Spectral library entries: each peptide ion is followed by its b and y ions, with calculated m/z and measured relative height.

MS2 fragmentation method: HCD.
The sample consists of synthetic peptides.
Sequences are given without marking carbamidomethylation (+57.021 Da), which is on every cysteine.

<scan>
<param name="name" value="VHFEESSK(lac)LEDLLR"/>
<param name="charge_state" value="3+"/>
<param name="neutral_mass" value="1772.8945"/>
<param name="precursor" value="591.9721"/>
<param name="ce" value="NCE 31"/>
<mzs>645.36 758.44 516.31 175.12 401.29 237.13 642.29 816.35 729.32 384.20 1016.47 288.20 513.25 958.56 379.72 479.78 1129.55 1045.59 508.74 565.28 1132.62 687.31 257.13 1373.62 323.18 800.40 201.15 743.86 523.30 566.81 408.68 258.66 695.86 365.16 1390.71</mzs>
<intensities>10000 7847 4399 3591 2939 2607 1836 1615 1581 1494 1425 1215 1110 758 488 461 220 128 126 102 89 76 67 64 51 51 48 47 45 38 36 33 18 7 5</intensities>
<assignment>"y5" "y6" "y4" "y1" "y3" "b2" "b5" "b7" "b6" "b3" "b8" "y2" "b4" "y7" "y6²⁺" "y7²⁺" "b9" "y8" "b8²⁺" "b9²⁺" "y9" "b11²⁺" "b4²⁺" "b11" "y5²⁺" "b13²⁺" "y3²⁺" "b12²⁺" "y8²⁺" "y9²⁺" "b7²⁺" "y4²⁺" "y11²⁺" "b6²⁺" "y11"</assignment>
</scan>

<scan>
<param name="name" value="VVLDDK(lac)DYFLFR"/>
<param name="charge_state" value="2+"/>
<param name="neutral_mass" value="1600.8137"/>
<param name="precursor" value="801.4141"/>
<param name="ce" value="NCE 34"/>
<mzs>1290.60 1403.68 199.14 745.40 1175.57 860.43 1060.55 582.34 175.12 322.19 435.27 1502.75 312.23 530.78 702.35 427.26 742.40 1020.49 542.28 857.43 588.29 645.80</mzs>
<intensities>10000 9478 6587 6104 5454 5317 4741 2415 2285 2020 1981 586 316 217 185 154 133 75 71 71 54 35</intensities>
<assignment>"y9" "y10" "b2" "y5" "y8" "y6" "y7" "y4" "y1" "y2" "y3" "y11" "b3" "y7²⁺" "y10²⁺" "b4" "b6" "b8" "b5" "b7" "y8²⁺" "y9²⁺"</assignment>
</scan>

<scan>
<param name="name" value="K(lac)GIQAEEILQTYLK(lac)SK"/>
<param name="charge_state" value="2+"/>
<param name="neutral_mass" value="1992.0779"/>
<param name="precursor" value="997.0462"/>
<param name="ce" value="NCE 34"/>
<mzs>371.23 258.14 434.26 1052.60 811.46 1494.81 710.41 1423.77 234.14 547.34 939.51 1294.73 499.29 1165.68 941.49 828.41 147.11 1622.86 570.32 699.37 1054.58 1792.97 1283.68</mzs>
<intensities>10000 7109 4771 4072 3611 3369 2842 2681 2551 2483 2435 2274 2026 2000 1101 1083 1039 1036 857 608 591 209 196</intensities>
<assignment>"b3" "b2" "y3" "y8" "y6" "y12" "y5" "y11" "y2" "y4" "y7" "y10" "b4" "y9" "b8" "b7" "y1" "y13" "b5" "b6" "b9" "y15" "b11"</assignment>
</scan>

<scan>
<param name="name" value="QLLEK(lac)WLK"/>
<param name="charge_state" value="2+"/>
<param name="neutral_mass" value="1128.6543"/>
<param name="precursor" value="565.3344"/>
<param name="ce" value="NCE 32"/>
<mzs>775.43 147.11 888.52 446.28 646.39 242.15 260.20 444.76 355.23 1001.60 870.47 323.70 983.56 492.28 684.39 435.74 484.28</mzs>
<intensities>10000 9868 8184 5112 4983 2435 2196 917 779 732 651 507 484 399 197 95 55</intensities>
<assignment>"y5" "y1" "y6" "y3" "y4" "b2" "y2" "y6²⁺" "b3" "y7" "b6" "y4²⁺" "b7" "b7²⁺" "b5" "b6²⁺" "b4"</assignment>
</scan>

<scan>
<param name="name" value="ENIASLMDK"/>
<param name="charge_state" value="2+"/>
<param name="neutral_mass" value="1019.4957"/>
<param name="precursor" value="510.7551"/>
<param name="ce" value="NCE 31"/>
<mzs>147.11 244.09 593.30 664.33 262.14 393.18 777.42 506.26 357.18 891.46 428.21</mzs>
<intensities>10000 6475 5186 5176 4211 2192 2168 1967 612 392 181</intensities>
<assignment>"y1" "b2" "y5" "y6" "y2" "y3" "y7" "y4" "b3" "y8" "b4"</assignment>
</scan>

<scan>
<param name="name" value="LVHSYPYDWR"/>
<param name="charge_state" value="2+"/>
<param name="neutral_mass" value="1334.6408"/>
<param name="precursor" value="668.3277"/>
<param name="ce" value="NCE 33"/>
<mzs>361.20 986.44 736.34 899.40 350.22 562.25 1123.50 175.12 437.25 975.46 476.23 600.31 349.19 213.16 450.21 639.29</mzs>
<intensities>10000 5776 3542 2888 2646 2590 1586 1226 753 429 267 217 211 209 122 122</intensities>
<assignment>"y2" "y7" "y5" "y6" "b3" "y8²⁺" "y8" "y1" "b4" "b8" "y3" "b5" "b6²⁺" "b2" "y6²⁺" "y4"</assignment>
</scan>

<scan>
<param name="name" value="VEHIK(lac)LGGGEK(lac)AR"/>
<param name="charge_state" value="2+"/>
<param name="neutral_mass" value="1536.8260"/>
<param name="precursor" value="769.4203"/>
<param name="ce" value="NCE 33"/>
<mzs>1059.58 366.18 746.38 859.46 1172.66 655.36 679.38 479.26 175.12 689.36 229.12 792.46 1309.72 446.27 632.34 719.89 246.16 586.84 849.48 1092.57 575.31 906.50</mzs>
<intensities>10000 7676 6797 6191 4968 4895 2397 1824 1238 1109 869 818 588 540 476 395 231 204 187 166 128 119</intensities>
<assignment>"y9" "b3" "y7" "y8" "y10" "y11²⁺" "b5" "b4" "y1" "y6" "b2" "b6" "y11" "y3" "y5" "y12²⁺" "y2" "y10²⁺" "b7" "b10" "y4" "b8"</assignment>
</scan>